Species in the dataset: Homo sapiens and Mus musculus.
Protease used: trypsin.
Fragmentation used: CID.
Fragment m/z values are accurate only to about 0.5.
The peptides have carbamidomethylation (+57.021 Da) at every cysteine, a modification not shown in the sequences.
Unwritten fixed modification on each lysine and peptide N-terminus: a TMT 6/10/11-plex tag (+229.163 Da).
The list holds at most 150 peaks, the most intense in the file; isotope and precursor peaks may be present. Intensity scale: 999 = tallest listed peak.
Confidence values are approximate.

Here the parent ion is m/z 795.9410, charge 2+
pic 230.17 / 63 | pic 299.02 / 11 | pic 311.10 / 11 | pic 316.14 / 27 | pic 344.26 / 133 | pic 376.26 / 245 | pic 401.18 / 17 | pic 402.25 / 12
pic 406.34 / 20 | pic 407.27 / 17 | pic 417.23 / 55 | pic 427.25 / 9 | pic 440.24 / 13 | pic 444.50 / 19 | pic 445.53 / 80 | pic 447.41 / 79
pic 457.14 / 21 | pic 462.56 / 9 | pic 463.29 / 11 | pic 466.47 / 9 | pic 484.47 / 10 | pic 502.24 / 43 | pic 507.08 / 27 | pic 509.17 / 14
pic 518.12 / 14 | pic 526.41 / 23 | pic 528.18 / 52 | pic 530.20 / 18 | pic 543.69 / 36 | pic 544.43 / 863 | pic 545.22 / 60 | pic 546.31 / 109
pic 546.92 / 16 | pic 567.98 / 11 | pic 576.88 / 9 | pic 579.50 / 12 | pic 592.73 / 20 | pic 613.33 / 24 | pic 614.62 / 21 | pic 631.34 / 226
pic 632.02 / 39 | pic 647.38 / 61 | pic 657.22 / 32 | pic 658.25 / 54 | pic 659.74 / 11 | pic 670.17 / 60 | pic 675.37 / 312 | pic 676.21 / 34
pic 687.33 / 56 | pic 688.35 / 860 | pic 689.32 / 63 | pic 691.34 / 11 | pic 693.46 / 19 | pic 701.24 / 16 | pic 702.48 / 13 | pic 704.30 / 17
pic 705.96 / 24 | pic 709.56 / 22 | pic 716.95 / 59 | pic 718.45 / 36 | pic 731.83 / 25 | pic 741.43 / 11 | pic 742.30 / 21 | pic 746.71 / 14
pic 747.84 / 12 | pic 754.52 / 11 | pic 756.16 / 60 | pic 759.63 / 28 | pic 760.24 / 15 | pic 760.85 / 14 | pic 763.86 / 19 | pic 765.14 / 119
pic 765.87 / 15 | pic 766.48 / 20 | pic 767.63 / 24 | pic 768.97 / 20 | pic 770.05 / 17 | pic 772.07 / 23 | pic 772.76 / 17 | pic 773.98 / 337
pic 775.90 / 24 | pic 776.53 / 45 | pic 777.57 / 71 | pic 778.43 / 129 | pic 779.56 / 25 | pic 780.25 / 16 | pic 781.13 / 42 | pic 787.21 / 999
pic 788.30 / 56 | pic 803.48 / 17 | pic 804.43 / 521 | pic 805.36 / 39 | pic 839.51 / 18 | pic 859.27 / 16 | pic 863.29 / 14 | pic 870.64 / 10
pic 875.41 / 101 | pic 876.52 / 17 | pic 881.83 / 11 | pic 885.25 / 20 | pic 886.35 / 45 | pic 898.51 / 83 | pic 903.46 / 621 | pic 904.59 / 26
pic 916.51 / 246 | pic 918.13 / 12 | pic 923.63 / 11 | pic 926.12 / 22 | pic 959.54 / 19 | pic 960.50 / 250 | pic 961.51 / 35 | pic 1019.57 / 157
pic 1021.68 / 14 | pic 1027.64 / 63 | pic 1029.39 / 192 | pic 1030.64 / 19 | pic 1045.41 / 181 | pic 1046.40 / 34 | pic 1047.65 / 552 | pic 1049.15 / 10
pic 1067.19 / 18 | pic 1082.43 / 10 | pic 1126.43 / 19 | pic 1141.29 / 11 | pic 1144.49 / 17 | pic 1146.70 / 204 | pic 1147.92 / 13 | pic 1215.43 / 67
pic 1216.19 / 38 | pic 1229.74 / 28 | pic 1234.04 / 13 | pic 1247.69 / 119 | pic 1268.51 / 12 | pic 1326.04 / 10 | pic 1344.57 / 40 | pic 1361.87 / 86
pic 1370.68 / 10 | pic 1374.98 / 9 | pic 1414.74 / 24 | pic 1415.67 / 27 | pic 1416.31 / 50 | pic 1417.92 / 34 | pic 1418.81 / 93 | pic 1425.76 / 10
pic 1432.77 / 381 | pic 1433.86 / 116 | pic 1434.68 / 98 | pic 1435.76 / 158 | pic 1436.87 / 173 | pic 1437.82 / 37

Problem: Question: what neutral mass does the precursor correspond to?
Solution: The calculation (m/z − 1.00728) × 2 returns 1589.867 Da.

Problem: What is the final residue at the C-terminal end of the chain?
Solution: K, that is, lysine.

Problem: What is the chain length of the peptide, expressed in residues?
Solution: 11 residues in total.

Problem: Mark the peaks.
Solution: 376.26 -> y1 +K; 447.41 -> y2 +A; 544.43 -> y3 +P; 631.34 -> y4 +S; 688.35 -> y5 +G; 916.51 -> y7 +EV; 1045.41 -> y8 +E; 1146.70 -> y9 +T; 1247.69 -> y10 +T; 344.26 -> b1 +N; 546.31 -> b3 +TT; 675.37 -> b4 +E; 804.43 -> b5 +E; 903.46 -> b6 +V; 960.50 -> b7 +G; 1047.65 -> b8 +S; 526.41 -> y3-H2O; 613.33 -> y4-H2O; 898.51 -> y7-H2O; 1027.64 -> y8-H2O; 1229.74 -> y10-H2O; 658.25 -> b4-NH3; 886.35 -> b6-NH3; 1029.39 -> b8-H2O; 316.14 -> a1; 417.23 -> a2; 647.38 -> a4; 1019.57 -> a8; 787.21 -> parent-H2O²⁺; 676.21 -> b4 13C; 689.32 -> y5 13C; 805.36 -> b5 13C; 904.59 -> b6 13C; 961.51 -> b7 13C; 1046.40 -> y8 13C

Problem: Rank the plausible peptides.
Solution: NTTEEVGSPAK
Conf.: almost certain

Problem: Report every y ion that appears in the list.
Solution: y1, y2, y3, y4, y5, y7, y8, y9 and y10.

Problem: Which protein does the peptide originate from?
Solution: Terminal uridylyltransferase 7 (Tut7, Q5BLK4, Mus musculus), residues 698 to 708.

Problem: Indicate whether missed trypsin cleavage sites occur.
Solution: No missed cleavages.